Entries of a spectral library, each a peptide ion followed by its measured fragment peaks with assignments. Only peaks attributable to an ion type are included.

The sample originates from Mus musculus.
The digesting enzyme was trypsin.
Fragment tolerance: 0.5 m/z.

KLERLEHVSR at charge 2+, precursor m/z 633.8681
157.02 33 y1-H2O
175.16 77 y1
242.09 19 b2
361.23 19 y3
448.65 34 y7++
453.72 45 b7++
498.17 45 y4
513.29 24 y8++
527.10 18 b4
609.26 18 y5-H2O
610.25 23 y5-NH3
625.84 100 prec-NH3++
627.47 20 y5
740.33 25 y6
769.32 22 b6
906.52 41 b7
1075.63 21 b9-NH3
Assignment confidence: secure

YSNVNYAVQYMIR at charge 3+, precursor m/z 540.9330
136.05 100 Y immonium
175.14 29 y1
223.10 6 a2
271.14 12 y2-NH3
288.23 15 y2
347.12 12 b3-H2O
365.08 14 b3
402.24 8 y3-NH3
419.15 18 y3
420.27 5 y3 M+1
436.21 8 a4
464.18 9 b4
560.23 6 b5-H2O
561.20 9 b5-NH3
578.24 16 b5
582.31 68 y4
583.26 26 y4 M+1
692.30 6 y5-H2O
693.26 22 y5-NH3
694.30 8 y5-NH3 M+1
710.36 66 y5
711.36 35 y5 M+1
724.32 12 b12++ or b6-NH3
741.27 13 b6
742.19 8 b6 M+1
795.34 8 b7-NH3
809.39 46 y6
810.41 22 y6 M+1
812.42 9 b7
880.52 10 y7
881.43 6 y7 M+1
Assignment confidence: secure

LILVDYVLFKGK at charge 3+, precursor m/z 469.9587
129.07 41 y1-H2O
136.04 24 Y immonium
199.12 100 a2
204.16 20 y2
227.14 36 b2
314.29 3 y3-H2O
332.19 29 y3
340.26 6 b3
479.30 25 y4
480.32 10 y4 M+1
592.37 38 y5
593.39 10 y5 M+1
691.30 8 y6
854.59 13 y7
969.57 23 y8
1068.66 7 y9
1069.59 4 y9 M+1
Assignment confidence: secure